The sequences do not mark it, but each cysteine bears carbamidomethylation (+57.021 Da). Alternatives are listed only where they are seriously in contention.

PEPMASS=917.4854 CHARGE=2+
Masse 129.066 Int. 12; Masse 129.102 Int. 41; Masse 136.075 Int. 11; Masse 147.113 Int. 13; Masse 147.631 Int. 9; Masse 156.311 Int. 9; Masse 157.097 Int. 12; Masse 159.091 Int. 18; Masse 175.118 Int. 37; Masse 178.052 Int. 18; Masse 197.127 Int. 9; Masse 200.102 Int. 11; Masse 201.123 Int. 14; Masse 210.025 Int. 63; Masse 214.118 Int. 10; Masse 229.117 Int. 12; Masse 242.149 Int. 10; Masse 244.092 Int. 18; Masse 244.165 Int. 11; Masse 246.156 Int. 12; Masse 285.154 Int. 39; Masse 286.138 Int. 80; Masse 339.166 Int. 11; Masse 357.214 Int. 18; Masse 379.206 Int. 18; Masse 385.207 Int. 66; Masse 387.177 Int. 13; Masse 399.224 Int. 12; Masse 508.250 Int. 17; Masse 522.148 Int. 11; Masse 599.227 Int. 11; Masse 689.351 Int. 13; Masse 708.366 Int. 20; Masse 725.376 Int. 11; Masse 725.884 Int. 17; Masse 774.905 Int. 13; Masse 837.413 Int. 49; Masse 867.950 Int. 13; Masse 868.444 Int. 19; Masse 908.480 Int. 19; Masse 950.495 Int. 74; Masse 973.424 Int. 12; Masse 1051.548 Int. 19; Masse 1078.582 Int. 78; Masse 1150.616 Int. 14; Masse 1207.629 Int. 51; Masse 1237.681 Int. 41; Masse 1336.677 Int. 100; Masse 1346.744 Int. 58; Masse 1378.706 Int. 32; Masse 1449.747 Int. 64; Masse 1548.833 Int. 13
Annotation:
- a2, 129.102
- b2, 157.097
- y1, 175.118
- int SI, 201.123
- int EV, 229.117
- b3, 286.138
- a4, 357.214
- y3, 379.206
- b4, 385.207
- int GEVI, 399.224
- y4, 508.250
- y6, 708.366
- y12^2, 725.376
- y12^2+i, 725.884
- y13^2, 774.905
- y7, 837.413
- y15^2, 867.950
- y15^2+i, 868.444
- precursor-H2O^2, 908.480
- y8, 950.495
- y9, 1078.582
- y10, 1207.629
- y11, 1336.677
- y12, 1449.747
- y13, 1548.833
Best candidate: VGEVIEEKIESIEFGR
Certainty: near certain, 99%
Modified residues: none | Chemical formula: C81H132N20O28 | Theoretical neutral mass: 1832.9520 Da | Bonds covered: 13 of 15 | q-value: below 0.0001 | Species: Pseudomonas aeruginosa | Precursor neutral mass: 1832.956 Da | Residues whose order the peaks leave open: S11-I12, F14-G15
Likely also present: GADLMPVVFTSGIGSVQR (2+, m/z 917.48): b2 129.066, b3 244.092, y10 1051.548, y11 1150.616, y13 1346.744

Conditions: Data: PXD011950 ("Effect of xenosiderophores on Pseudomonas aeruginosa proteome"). This sample is of Pseudomonas aeruginosa PAO1 origin. Sample conditions: strain: PAO1; material: cell lysate; medium: iron-starvation medium. Digestion enzyme: trypsin. Instrument | Q Exactive.